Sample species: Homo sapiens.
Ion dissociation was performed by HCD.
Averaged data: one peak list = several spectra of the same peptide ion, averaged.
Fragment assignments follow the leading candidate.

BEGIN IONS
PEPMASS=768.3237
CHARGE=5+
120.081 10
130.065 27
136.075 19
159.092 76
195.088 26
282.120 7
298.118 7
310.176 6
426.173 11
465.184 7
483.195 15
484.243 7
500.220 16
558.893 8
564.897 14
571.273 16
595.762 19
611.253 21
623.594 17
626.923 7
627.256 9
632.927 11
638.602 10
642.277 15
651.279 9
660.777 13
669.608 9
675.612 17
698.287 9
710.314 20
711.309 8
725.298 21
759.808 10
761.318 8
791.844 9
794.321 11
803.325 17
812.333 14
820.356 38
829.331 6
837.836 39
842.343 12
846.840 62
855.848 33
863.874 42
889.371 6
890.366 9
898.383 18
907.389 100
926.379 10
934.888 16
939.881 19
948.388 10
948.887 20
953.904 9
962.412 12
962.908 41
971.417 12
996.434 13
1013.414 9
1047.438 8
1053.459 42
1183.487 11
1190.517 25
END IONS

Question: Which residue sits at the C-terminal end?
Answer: That is lysine (K).

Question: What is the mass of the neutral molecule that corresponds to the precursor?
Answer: Using (m/z − 1.00728) × 5, the mass is 3836.582 Da.

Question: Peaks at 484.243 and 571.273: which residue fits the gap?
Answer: Observed 87.030, residue mass 87.032, matched to serine (S).

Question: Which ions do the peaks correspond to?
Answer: 310.176: y2 +YK, 484.243: y4 +SS, 571.273: y5 +S, 996.434: y10, 1053.459: y11 +G, 1190.517: y12 +H, 595.762: y12^2+, 710.314: y14^2+ +TQ, 791.844: y15^2+ +Y, 820.356: y16^2+ +G, 863.874: y17^2+ +S, 907.389: y18^2+ +S, 971.417: y19^2+ +Q, 1047.438: y30^3+, 195.088: b2 +HG, 282.120: b3 +S, 426.173: b5 +GS, 483.195: b6 +G, 611.253: b7 +Q, 698.287: b8 +S, 842.343: b10 +SG, 1183.487: b13 +FGH, 660.777: b14^2+ +H, 725.298: b15^2+ +E, 812.333: b17^2+ +SS, 855.848: b18^2+ +S, 948.887: b19^2+ +W, 632.927: b19^3+, 675.612: b20^3+ +Q, 651.279: y13-17^2+, 898.383: y18-18^2+, 962.412: y19-18^2+, 962.908: y19-17^2+, 465.184: b6-18, 759.808: b16-18^2+, 803.325: b17-18^2+, 846.840: b18-18^2+, 939.881: b19-18^2+, 120.081: immonium F, 136.075: immonium Y, 159.092: immonium W

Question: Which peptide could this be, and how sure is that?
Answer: HGSGSGQSSGFGHHESSSWQSSGYTQHGSGSGHSSSYK (prob. 0.99)

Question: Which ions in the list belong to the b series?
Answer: b2, b3, b5, b6, b7, b8, b10, b13, b14, b15, b17, b18, b19 and b20.